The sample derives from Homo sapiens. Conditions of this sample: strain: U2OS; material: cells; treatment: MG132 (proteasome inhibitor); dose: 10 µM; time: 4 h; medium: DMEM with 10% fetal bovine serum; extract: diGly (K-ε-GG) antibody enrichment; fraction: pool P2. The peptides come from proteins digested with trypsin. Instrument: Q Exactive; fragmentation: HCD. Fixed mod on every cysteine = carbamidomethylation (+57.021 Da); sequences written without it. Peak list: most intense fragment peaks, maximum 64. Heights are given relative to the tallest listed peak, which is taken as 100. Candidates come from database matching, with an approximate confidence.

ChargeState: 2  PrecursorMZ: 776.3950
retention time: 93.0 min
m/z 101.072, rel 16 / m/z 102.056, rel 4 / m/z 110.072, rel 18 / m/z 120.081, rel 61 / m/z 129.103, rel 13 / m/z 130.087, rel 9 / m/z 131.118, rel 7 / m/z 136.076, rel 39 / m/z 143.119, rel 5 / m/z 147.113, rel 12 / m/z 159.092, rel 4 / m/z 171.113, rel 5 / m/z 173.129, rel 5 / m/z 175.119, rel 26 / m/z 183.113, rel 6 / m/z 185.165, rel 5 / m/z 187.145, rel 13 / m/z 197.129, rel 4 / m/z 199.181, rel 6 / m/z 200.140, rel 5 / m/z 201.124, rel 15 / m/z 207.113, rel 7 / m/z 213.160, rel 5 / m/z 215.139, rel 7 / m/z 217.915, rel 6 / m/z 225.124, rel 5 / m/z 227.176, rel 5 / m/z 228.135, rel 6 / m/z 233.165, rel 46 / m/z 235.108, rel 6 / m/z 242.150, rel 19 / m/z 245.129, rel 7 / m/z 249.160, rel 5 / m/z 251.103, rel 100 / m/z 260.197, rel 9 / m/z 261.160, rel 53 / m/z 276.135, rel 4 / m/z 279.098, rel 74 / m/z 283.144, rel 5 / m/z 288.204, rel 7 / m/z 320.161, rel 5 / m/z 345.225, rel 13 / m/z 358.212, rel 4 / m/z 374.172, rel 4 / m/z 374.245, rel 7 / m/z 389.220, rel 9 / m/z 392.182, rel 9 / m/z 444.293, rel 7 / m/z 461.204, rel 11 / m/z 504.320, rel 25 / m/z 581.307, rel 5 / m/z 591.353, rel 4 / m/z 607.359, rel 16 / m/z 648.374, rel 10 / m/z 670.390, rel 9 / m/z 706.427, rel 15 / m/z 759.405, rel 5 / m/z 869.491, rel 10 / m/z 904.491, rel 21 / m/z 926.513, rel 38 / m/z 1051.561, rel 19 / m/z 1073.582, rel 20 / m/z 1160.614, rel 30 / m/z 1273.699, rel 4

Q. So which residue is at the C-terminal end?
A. R, that is, arginine.

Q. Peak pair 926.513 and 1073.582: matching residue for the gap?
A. The gap comes to 147.069. The residue that fits is phenylalanine (F), residue mass 147.068.

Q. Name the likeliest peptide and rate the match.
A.
1. DYLSFGYVYVGLR | 0.99

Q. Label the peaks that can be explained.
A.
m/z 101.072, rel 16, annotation none / m/z 102.056, rel 4, annotation none / m/z 110.072, rel 18, annotation none / m/z 120.081, rel 61, annotation immonium F / m/z 129.103, rel 13, annotation none / m/z 130.087, rel 9, annotation none / m/z 131.118, rel 7, annotation none / m/z 136.076, rel 39, annotation immonium Y / m/z 143.119, rel 5, annotation internal GL-CO / m/z 147.113, rel 12, annotation none / m/z 159.092, rel 4, annotation none / m/z 171.113, rel 5, annotation internal GL / m/z 173.129, rel 5, annotation internal LS-CO / m/z 175.119, rel 26, annotation y1 / m/z 183.113, rel 6, annotation internal LS-H2O / m/z 185.165, rel 5, annotation none / m/z 187.145, rel 13, annotation none / m/z 197.129, rel 4, annotation none / m/z 199.181, rel 6, annotation none / m/z 200.140, rel 5, annotation none / m/z 201.124, rel 15, annotation internal LS / m/z 207.113, rel 7, annotation internal SF-CO / m/z 213.160, rel 5, annotation none / m/z 215.139, rel 7, annotation none / m/z 217.915, rel 6, annotation none / m/z 225.124, rel 5, annotation none / m/z 227.176, rel 5, annotation none / m/z 228.135, rel 6, annotation none / m/z 233.165, rel 46, annotation none / m/z 235.108, rel 6, annotation internal SF / m/z 242.150, rel 19, annotation none / m/z 245.129, rel 7, annotation none / m/z 249.160, rel 5, annotation none / m/z 251.103, rel 100, annotation a2 / m/z 260.197, rel 9, annotation none / m/z 261.160, rel 53, annotation none / m/z 276.135, rel 4, annotation none / m/z 279.098, rel 74, annotation b2 / m/z 283.144, rel 5, annotation none / m/z 288.204, rel 7, annotation y2 / m/z 320.161, rel 5, annotation internal GYV / m/z 345.225, rel 13, annotation y3 / m/z 358.212, rel 4, annotation none / m/z 374.172, rel 4, annotation b3-H2O / m/z 374.245, rel 7, annotation none / m/z 389.220, rel 9, annotation none / m/z 392.182, rel 9, annotation b3 / m/z 444.293, rel 7, annotation y4 / m/z 461.204, rel 11, annotation b4-H2O / m/z 504.320, rel 25, annotation none / m/z 581.307, rel 5, annotation none / m/z 591.353, rel 4, annotation none / m/z 607.359, rel 16, annotation y5 / m/z 648.374, rel 10, annotation none / m/z 670.390, rel 9, annotation none / m/z 706.427, rel 15, annotation y6 / m/z 759.405, rel 5, annotation none / m/z 869.491, rel 10, annotation y7 / m/z 904.491, rel 21, annotation none / m/z 926.513, rel 38, annotation y8 / m/z 1051.561, rel 19, annotation none / m/z 1073.582, rel 20, annotation y9 / m/z 1160.614, rel 30, annotation y10 / m/z 1273.699, rel 4, annotation y11

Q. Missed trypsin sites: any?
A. Zero.